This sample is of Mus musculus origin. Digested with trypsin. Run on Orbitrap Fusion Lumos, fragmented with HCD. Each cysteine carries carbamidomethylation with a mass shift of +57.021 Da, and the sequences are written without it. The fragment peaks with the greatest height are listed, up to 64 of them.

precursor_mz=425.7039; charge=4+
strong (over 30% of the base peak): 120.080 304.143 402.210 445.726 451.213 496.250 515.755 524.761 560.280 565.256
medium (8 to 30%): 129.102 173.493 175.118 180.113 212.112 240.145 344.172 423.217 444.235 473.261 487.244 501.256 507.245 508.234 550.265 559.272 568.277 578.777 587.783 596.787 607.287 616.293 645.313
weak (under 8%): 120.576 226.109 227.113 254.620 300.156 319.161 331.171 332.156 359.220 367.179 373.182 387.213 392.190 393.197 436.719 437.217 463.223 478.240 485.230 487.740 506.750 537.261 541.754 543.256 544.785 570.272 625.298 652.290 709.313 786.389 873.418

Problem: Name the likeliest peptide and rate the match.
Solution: RM(ox)FGGSGTSSRPSSNR (prob. 99%)

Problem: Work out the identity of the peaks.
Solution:
- y8^2+, 445.73
- y5, 560.28
- y10^2+, 524.76
- y9^2+, 496.25
- b2, 304.14
- imm F, 120.08
- y10-H2O^2+, 515.76
- y7^2+, 402.21
- b3, 451.21
- b5, 565.26
- y12-H2O^2+, 587.78
- b5-CH4SO, 501.26
- y11-H2O^2+, 559.27
- b4, 508.23
- b4-CH4SO, 444.24
- y12^2+, 596.79
- y11^2+, 568.28
- a3, 423.22
- y1, 175.12
- y13-H2O^2+, 616.29
- b2-CH4SO, 240.15
- b7-CH4SO, 645.31
- y9-H2O^2+, 487.24
- y4, 463.22
- y7-NH3, 786.39
- b3-CH4SO, 387.21
- b4^2+, 254.62
- y5-NH3, 543.26
- y8-NH3^2+, 437.22
- b7, 709.31
- y8-NH3, 873.42
- y9^3+, 331.17
- y13^2+, 625.30
- b6, 652.29
- a5, 537.26
- y8-H2O^2+, 436.72
- y9-NH3^2+, 487.74
- b3^2+, 226.11

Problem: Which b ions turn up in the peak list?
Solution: b2, b3, b4, b5, b6 and b7.

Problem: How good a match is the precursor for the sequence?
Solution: Computed m/z 425.7037, giving +0.5 ppm error.

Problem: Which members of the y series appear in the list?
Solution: y1, y4, y5, y7, y8, y9, y10, y11, y12 and y13.

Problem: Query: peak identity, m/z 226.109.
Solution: m/z 226.109 corresponds to b3^2+, i.e. the first 3 residues (RMF), charge 2+.